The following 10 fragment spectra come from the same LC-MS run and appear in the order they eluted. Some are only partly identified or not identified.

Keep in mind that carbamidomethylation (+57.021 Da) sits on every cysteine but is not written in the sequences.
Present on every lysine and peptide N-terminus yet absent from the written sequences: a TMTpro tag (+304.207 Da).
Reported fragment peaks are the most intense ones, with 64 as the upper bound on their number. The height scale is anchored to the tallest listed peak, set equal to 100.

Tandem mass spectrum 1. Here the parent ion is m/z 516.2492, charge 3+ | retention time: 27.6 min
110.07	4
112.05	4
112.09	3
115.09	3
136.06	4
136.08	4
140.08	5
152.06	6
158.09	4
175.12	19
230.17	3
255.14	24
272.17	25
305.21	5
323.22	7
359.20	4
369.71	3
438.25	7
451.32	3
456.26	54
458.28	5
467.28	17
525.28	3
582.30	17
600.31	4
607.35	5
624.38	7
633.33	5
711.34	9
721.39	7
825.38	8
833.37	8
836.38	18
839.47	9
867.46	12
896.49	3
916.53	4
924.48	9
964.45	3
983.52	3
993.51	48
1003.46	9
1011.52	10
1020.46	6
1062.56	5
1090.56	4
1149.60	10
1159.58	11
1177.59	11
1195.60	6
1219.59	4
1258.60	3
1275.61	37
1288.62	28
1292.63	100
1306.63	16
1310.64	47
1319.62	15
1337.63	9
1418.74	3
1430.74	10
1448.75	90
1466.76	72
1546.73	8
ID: YRNEGS[Phospho]PSPR 99%
Calculated mass: 1545.7262 Da | Observed mass: 1545.726 Da | Order not shown by the fragments: Y1-R2
Fragment matches: 456.26 is y4 | 993.51 is b6-H3PO4 | 272.17 is y2 | 255.14 is y2-NH3 | 175.12 is y1 | 582.30 is y6-H3PO4 | 867.46 is b4 | 1177.59 is b8-H3PO4 | 711.34 is y7-H3PO4 | 839.47 is a4 | 924.48 is b5 | 1546.73 is p | 825.38 is y8-H3PO4 | 721.39 is b3-NH3 | 624.38 is b2 | 438.25 is y4-H2O | 607.35 is b2-NH3 | 305.21 is cleaved tag | 158.09 is y1-NH3 | 136.08 is imm. Y | 359.20 is y3 | 1090.56 is b7-H3PO4 | 112.09 is imm. R-NH3 | 369.71 is b3++ | 896.49 is a5 | 525.28 is y5-H3PO4

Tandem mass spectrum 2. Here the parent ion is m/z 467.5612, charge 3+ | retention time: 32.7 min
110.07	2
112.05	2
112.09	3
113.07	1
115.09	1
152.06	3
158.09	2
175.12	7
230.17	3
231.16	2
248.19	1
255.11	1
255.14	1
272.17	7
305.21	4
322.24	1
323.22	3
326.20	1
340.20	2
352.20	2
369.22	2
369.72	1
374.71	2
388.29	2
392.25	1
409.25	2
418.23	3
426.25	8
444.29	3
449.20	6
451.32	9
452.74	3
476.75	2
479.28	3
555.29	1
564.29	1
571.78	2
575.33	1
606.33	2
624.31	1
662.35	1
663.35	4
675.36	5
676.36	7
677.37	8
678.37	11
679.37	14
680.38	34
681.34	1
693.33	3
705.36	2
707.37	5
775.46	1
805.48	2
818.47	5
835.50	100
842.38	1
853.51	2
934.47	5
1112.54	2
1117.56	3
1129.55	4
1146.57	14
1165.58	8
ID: RMSS[Phospho]EGPPR 85%; another sequence or form 15%
Calculated mass: 1399.6604 Da | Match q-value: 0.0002 | Observed mass: 1399.662 Da | Order not shown by the fragments: M2-S3
Fragment matches: 426.25 is y4 | 175.12 is y1 | 272.17 is y2 | 934.47 is b6-H3PO4 | 305.21 is cleaved tag | 112.09 is imm. R-NH3 | 158.09 is y1-NH3 | 340.20 is b3++ | 374.71 is b4-H3PO4++ | 231.16 is b1++ | 352.20 is y3-NH3 | 369.22 is y3 | 255.14 is y2-NH3 | 555.29 is y5 | 575.33 is b2-NH3 | 624.31 is y6-H3PO4 | 842.38 is y8-H3PO4

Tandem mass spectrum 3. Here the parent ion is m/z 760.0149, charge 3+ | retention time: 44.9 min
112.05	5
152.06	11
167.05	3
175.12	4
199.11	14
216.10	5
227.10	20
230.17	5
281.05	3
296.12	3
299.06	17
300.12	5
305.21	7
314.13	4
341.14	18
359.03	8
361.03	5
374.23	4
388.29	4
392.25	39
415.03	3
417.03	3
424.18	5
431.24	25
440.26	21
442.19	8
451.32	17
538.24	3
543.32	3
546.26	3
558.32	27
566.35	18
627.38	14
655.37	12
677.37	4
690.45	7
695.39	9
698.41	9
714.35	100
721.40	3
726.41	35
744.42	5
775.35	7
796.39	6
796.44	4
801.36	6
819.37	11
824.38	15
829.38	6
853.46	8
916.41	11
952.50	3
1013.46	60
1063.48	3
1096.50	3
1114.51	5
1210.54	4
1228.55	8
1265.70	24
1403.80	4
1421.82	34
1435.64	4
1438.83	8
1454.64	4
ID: SPS[Phospho]PAPENTPSDPADQGAR 99%
Calculated mass: 2277.0235 Da | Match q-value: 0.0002 | Observed mass: 2277.023 Da | Order not shown by the fragments: P2-A5, P6-E7, P13-A14, Q16-A18
Fragment matches: 714.35 is y7 | 1013.46 is y10 | 392.25 is b1 | 726.41 is b5-H3PO4 | 558.32 is b3-H3PO4 | 431.24 is y4 | 227.10 is int(PE) | 341.14 is int(PEN) | 824.38 is b5 | 199.11 is int(TP) | 655.37 is b4-H3PO4 | 916.41 is y9 | 442.19 is int(PENT) | 1228.55 is y12 | 305.21 is cleaved tag | 796.39 is a5 | 829.38 is y8 | 1114.51 is y11 | 216.10 is int(NT) | 300.12 is int(PSD) | 1454.64 is y14 | 1210.54 is y12-H2O | 175.12 is y1 | 952.50 is b7-H3PO4 | 546.26 is y5 | 1096.50 is y11-H2O

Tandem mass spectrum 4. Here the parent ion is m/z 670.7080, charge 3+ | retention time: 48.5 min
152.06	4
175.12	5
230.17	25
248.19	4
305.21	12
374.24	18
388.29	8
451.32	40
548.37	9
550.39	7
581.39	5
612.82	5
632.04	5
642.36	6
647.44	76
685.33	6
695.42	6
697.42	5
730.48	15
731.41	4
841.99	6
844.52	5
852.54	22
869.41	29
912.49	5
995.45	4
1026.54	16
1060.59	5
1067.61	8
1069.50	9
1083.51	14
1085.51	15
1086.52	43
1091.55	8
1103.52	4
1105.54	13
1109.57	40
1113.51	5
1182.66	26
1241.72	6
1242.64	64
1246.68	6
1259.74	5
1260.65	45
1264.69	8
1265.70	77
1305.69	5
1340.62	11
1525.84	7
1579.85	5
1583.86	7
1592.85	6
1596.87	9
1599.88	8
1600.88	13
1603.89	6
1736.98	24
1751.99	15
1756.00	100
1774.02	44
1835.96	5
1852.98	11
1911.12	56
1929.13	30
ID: KDSENT[Phospho]PVK 99%
Calculated mass: 2009.1016 Da | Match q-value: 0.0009 | Observed mass: 2009.102 Da | Order not shown by the fragments: K1-D2, S3-N5
Fragment matches: 1265.70 is b6-H3PO4 | 647.44 is y3 | 451.32 is y1 | 1182.66 is b5 | 852.54 is b2 | 730.48 is y4-H3PO4 | 305.21 is cleaved tag | 550.39 is y2 | 1060.59 is y7-H3PO4 | 844.52 is y5-H3PO4 | 731.41 is b8-H3PO4++

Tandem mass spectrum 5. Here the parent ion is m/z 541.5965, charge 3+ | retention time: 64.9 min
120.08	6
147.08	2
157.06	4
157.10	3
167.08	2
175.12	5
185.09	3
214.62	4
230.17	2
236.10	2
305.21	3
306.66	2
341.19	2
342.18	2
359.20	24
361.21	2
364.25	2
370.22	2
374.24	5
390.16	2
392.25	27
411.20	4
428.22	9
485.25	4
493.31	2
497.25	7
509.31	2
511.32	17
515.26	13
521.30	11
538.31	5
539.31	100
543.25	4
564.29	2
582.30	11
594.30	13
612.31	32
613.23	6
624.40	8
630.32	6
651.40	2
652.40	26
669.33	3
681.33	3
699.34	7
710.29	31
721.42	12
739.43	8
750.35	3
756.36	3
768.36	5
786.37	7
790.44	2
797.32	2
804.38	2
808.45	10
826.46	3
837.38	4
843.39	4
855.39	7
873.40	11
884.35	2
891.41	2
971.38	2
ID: SFISSSPSS[Phospho]PSR 98%
Calculated mass: 1621.7674 Da | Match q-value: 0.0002 | Observed mass: 1621.768 Da | Order not shown by the fragments: S8-S9, P10-S11
Fragment matches: 539.31 is b2 | 612.31 is y6-H3PO4 | 710.29 is y6 | 392.25 is b1 | 652.40 is b3 | 359.20 is y3 | 511.32 is a2 | 515.26 is y5-H3PO4 | 721.42 is b4-H2O | 521.30 is b2-H2O | 873.40 is y9-H3PO4 | 808.45 is b5-H2O | 428.22 is y4-H3PO4 | 739.43 is b4 | 624.40 is a3 | 786.37 is y8-H3PO4 | 699.34 is y7-H3PO4 | 120.08 is imm. F | 613.23 is y5 | 175.12 is y1 | 214.62 is y4-H3PO4++ | 826.46 is b5 | 305.21 is cleaved tag | 157.10 is int(SP-CO) | 185.09 is int(SP) | 390.16 is y7-H2O++ | 341.19 is y3-H2O | 971.38 is y9 | 797.32 is y7 | 342.18 is y3-NH3 | 167.08 is int(SP-H2O) | 884.35 is y8 | 364.25 is a1 | 306.66 is y6-H3PO4++

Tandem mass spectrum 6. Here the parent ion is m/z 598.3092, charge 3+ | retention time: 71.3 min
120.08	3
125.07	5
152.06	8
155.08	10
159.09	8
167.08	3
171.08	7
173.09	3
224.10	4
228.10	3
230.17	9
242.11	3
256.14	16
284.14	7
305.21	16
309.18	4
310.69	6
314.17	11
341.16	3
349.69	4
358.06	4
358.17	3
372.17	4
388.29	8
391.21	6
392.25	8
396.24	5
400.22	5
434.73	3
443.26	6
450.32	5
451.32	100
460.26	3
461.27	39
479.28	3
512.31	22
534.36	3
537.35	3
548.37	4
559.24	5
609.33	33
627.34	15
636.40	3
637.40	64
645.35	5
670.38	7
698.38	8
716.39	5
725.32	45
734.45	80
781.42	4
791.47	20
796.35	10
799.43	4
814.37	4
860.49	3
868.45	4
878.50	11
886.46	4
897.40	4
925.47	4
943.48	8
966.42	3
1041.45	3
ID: SS[Phospho]PSATSGPWK 98%
Calculated mass: 1791.9054 Da | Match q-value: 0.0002 | Observed mass: 1791.906 Da | Order not shown by the fragments: P3-A5
Fragment matches: 451.32 is y1 | 734.45 is y3 | 637.40 is y2 | 725.32 is b4-H2O | 461.27 is b2-H3PO4 | 609.33 is y9-NH3++ | 791.47 is y4 | 256.14 is int(PW-CO) | 305.21 is cleaved tag | 878.50 is y5 | 155.08 is int(GP) | 796.35 is b5-H2O | 159.09 is imm. W | 392.25 is b1 | 284.14 is int(PW) | 310.69 is y2-NH3++ | 396.24 is y4++ | 645.35 is b4-H3PO4 | 559.24 is b2 | 716.39 is b5-H3PO4 | 897.40 is b6-H2O | 224.10 is int(SGP-H2O) | 814.37 is b5 | 173.09 is int(AT) | 242.11 is int(SGP) | 860.49 is y5-H2O | 1041.45 is b8-H2O | 341.16 is int(GPW)

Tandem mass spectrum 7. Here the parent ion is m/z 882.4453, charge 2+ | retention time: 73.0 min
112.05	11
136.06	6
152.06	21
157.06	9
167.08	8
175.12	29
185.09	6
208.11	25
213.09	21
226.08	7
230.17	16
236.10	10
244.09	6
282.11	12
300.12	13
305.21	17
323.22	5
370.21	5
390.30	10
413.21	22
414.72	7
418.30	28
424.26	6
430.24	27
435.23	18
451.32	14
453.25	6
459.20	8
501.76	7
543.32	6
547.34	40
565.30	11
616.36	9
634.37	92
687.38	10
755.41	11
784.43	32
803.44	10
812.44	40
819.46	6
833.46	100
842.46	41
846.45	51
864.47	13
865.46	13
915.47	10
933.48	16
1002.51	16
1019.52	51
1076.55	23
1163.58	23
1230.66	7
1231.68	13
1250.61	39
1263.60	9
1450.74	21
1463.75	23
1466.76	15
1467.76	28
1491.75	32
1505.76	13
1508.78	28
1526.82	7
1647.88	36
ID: MEITIRNS[Phospho]PYR 55%; MEIT[Phospho]IRNSPYR 35%
The site of the modification is ambiguous.
Observed mass: 1762.876 Da
Fragment matches for the first candidate: 833.46 is p-H3PO4++ | 175.12 is y1 | 435.23 is y3 | 305.21 is cleaved tag | 1231.68 is b8-H3PO4 | 565.30 is b2 | 1230.66 is y10-H3PO4

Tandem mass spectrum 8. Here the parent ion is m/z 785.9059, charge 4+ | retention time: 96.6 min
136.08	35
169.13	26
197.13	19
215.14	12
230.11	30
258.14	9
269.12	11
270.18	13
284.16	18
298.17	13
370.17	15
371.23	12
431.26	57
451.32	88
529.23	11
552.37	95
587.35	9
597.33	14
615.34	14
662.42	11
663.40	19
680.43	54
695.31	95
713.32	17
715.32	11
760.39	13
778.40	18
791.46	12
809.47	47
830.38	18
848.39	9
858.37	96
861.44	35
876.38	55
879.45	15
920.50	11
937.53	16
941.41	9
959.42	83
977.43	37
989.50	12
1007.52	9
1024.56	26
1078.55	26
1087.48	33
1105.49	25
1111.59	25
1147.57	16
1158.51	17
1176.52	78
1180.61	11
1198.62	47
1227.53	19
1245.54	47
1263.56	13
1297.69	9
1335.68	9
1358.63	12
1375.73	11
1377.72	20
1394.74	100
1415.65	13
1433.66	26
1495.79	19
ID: GS[Phospho]PSYTQASLGVLTPVSSSQEQTK 99%
Calculated mass: 3139.5935 Da | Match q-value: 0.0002 | Observed mass: 3139.594 Da | Order not shown by the fragments: G1-S2, P3-S4, L10-G11, V12-L13
Fragment matches: 1394.74 is y10 | 858.37 is b5-H2O | 552.37 is y2 | 695.31 is b4-H2O | 451.32 is y1 | 959.42 is b6-H2O | 1176.52 is b8 | 431.26 is b2-H3PO4 | 876.38 is b5 | 680.43 is y3 | 1245.54 is b9-H2O | 1198.62 is y8 | 809.47 is y4 | 977.43 is b6 | 136.08 is imm. Y | 1087.48 is b7-H2O | 230.11 is int(TQ) | 1433.66 is b11 | 1024.56 is y6 | 169.13 is int(PV-CO) | 1078.55 is b8-H3PO4 | 1111.59 is y7 | 1105.49 is b7 | 1377.72 is y10-NH3 | 1495.79 is y11 | 663.40 is y3-NH3 | 197.13 is int(PV) | 778.40 is b5-H3PO4 | 284.16 is int(PVS) | 1158.51 is b8-H2O | 713.32 is b4 | 937.53 is y5 | 879.45 is b6-H3PO4 | 615.34 is b4-H3PO4 | 270.18 is int(LGV) | 1263.56 is b9 | 1415.65 is b11-H2O | 1358.63 is b10-H2O | 371.23 is int(GVLT) | 215.14 is int(LT) | 791.46 is y4-H2O | 529.23 is b2 | 1180.61 is y8-H2O | 662.42 is y3-H2O | 920.50 is y5-NH3 | 1007.52 is b7-H3PO4 | 258.14 is int(SLG) | 1297.69 is y9 | 848.39 is a5 | 1335.68 is b11-H3PO4

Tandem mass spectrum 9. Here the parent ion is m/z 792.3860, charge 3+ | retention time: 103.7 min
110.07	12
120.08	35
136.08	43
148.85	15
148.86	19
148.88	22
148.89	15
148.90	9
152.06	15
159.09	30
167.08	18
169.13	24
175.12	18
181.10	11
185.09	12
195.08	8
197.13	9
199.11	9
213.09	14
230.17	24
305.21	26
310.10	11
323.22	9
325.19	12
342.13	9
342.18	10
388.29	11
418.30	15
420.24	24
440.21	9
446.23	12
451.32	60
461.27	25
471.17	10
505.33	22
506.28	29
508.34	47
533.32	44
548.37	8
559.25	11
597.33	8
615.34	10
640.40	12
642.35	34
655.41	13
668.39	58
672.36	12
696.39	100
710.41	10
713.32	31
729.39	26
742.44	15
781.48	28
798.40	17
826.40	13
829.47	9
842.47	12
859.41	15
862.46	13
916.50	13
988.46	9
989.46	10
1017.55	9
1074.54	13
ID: DLYPS[Phospho]PDWTSSSFGK 99%
Calculated mass: 2374.1379 Da | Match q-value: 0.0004 | Observed mass: 2374.136 Da | Order not shown by the fragments: P4-W8
Fragment matches: 696.39 is b3 | 451.32 is y1 | 668.39 is a3 | 508.34 is y2 | 533.32 is b2 | 136.08 is imm. Y | 120.08 is imm. F | 159.09 is imm. W | 305.21 is cleaved tag | 420.24 is b1 | 505.33 is a2 | 742.44 is y4 | 213.09 is int(PD) | 1074.54 is b7-H3PO4 | 655.41 is y3 | 862.46 is b5-H3PO4 | 916.50 is y6 | 185.09 is int(PD-CO) | 1017.55 is y7 | 829.47 is y5

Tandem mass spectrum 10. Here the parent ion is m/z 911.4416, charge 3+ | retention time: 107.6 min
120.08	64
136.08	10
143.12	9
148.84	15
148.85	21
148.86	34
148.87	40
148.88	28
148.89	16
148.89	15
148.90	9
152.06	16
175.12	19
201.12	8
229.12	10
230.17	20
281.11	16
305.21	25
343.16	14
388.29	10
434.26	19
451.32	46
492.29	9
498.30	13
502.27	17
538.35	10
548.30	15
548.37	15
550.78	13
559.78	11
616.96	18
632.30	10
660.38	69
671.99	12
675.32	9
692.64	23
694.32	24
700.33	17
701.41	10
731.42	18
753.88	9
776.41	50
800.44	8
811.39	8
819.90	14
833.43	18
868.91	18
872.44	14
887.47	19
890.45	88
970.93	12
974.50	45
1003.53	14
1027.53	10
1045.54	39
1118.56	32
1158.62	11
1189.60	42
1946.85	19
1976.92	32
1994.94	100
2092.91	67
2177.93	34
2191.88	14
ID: ENLDGGLDAAESLASSS[Phospho]APAGFIR 85%; ENLDGGLDAAESLASS[Phospho]SAPAGFIR 10%
The site of the modification is ambiguous.
Calculated mass: 2731.3027 Da | Observed mass: 2731.303 Da | Order not shown by the fragments: L3-D4, A10-S17, P19-A20, G21-I23
Fragment matches for the first candidate: 890.45 is b6 | 660.38 is y6 | 120.08 is imm. F | 776.41 is b4 | 974.50 is y10-H3PO4 | 1189.60 is b9 | 1045.54 is y11-H3PO4 | 1118.56 is b8 | 305.21 is cleaved tag | 887.47 is y9-H3PO4 | 175.12 is y1 | 434.26 is b1 | 833.43 is b5 | 731.42 is y7 | 548.30 is b2 | 872.44 is b6-H2O | 343.16 is int(NLD) | 1003.53 is b7 | 1158.62 is y12-H3PO4 | 492.29 is y4 | 800.44 is y8-H3PO4

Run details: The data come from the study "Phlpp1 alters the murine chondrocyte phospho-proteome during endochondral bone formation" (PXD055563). Species: Mus musculus. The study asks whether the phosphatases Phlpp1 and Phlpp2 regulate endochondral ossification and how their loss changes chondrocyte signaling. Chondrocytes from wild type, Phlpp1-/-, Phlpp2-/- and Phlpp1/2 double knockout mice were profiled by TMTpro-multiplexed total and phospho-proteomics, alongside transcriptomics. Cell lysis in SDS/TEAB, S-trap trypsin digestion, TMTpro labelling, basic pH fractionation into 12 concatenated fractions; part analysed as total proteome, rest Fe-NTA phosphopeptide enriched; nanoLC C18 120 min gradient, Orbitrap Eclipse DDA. Sample details: material: chondrocytes; extract: phosphopeptide enriched (Fe-NTA); fraction: 01. Protease: trypsin.